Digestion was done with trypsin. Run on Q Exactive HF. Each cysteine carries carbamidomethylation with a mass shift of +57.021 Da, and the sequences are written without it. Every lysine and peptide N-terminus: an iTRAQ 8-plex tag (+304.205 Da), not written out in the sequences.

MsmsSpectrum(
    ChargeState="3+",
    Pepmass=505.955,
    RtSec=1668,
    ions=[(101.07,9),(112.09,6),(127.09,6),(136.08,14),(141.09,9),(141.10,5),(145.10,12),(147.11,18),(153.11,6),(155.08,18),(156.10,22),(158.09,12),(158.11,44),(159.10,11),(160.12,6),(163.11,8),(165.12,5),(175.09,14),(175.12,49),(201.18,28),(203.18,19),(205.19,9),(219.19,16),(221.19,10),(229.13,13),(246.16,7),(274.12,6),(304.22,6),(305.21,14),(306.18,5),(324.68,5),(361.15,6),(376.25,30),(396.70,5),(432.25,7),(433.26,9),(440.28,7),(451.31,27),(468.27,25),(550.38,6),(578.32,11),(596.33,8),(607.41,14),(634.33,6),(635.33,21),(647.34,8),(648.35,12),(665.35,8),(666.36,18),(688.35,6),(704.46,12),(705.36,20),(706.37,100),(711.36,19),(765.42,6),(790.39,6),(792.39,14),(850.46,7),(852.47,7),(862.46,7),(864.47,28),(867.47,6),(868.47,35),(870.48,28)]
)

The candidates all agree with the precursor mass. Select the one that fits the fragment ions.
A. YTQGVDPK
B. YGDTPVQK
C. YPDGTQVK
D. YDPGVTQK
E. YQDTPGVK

E = YQDTPGVK. Matched ions (b and y): 2 for A, 2 for B, 3 for C, 2 for D and 7 for E.

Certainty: 0.99
Peak identities: [(451.31, "y1"), (468.27, "b1"), (711.36, "b3"), (305.21, "intact tag"), (607.41, "y3"), (136.08, "Y immonium"), (704.46, "y4"), (578.32, "b2-18"), (101.07, "Q immonium"), (596.33, "b2"), (440.28, "a1"), (550.38, "y2")]